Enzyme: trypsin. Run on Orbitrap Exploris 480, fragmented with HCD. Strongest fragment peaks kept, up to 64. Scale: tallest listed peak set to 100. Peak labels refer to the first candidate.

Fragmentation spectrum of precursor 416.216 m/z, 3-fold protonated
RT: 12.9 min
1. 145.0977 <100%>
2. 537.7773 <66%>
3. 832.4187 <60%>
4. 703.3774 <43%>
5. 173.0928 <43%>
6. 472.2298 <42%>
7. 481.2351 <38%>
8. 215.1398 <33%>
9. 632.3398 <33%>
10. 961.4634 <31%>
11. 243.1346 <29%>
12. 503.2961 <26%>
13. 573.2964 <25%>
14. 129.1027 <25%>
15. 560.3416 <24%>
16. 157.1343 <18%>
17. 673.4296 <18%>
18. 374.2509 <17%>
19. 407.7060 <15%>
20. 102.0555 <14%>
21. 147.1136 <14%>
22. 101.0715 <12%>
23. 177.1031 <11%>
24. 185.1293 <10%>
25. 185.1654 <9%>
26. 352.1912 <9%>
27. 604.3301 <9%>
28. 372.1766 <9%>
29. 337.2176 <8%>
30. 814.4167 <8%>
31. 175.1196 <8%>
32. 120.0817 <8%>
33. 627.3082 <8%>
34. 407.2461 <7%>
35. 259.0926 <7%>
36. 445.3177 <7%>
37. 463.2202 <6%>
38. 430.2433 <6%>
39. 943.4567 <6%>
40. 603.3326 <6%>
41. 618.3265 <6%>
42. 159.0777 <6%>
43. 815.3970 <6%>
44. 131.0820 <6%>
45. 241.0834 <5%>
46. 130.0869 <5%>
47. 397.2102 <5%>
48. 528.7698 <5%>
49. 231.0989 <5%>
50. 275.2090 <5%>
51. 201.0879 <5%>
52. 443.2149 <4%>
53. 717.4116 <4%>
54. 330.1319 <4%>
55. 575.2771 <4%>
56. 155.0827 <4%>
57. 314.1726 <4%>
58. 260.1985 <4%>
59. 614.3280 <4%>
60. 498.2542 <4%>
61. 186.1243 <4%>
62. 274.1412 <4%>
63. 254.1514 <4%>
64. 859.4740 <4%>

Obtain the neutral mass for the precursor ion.
From (m/z − 1.00728) × 3 we get 1245.626 Da.

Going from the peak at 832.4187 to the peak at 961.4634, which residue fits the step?
The interval measures 129.0447 and matches glutamate (E), residue mass 129.0426.

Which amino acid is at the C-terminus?
It is lysine (K).

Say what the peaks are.
* 147.1136 = y1 +K
* 374.2509 = y3 +AR
* 503.2961 = y4 +E
* 632.3398 = y5 +E
* 703.3774 = y6 +A
* 352.1912 = y6++
* 832.4187 = y7 +E
* 961.4634 = y8 +E
* 481.2351 = y8++
* 537.7773 = y9++ +L
* 573.2964 = y10++ +A
* 173.0928 = b2 +TA
* 129.1027 = y1-H2O
* 130.0869 = y1-NH3
* 614.3280 = y5-H2O
* 814.4167 = y7-H2O
* 815.3970 = y7-NH3
* 407.7060 = y7-H2O++
* 943.4567 = y8-H2O
* 472.2298 = y8-H2O++
* 528.7698 = y9-H2O++
* 155.0827 = b2-H2O
* 397.2102 = b4-H2O
* 145.0977 = a2
* 157.1343 = AL-CO internal
* 185.1293 = AL internal
* 201.0879 = EA internal
* 215.1398 = LE-CO internal
* 231.0989 = EE-CO internal
* 241.0834 = EE-H2O internal
* 243.1346 = LE internal
* 259.0926 = EE internal
* 314.1726 = ALE internal
* 330.1319 = EEA internal
* 372.1766 = LEE internal
* 443.2149 = ALEE internal
* 102.0555 = imm. E

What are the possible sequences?
TALEEAEEARK - 99%

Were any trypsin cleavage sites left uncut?
Yes, 1; the enzyme did not cut after R10.

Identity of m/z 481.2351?
The ion at m/z 481.2351 is y8++, corresponding to the last 8 residues (EEAEEARK), charge 2+.

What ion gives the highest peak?
Identity of m/z 145.0977: a2 - the first 2 residues (TA), charge 1+, minus CO.

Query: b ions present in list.
b2.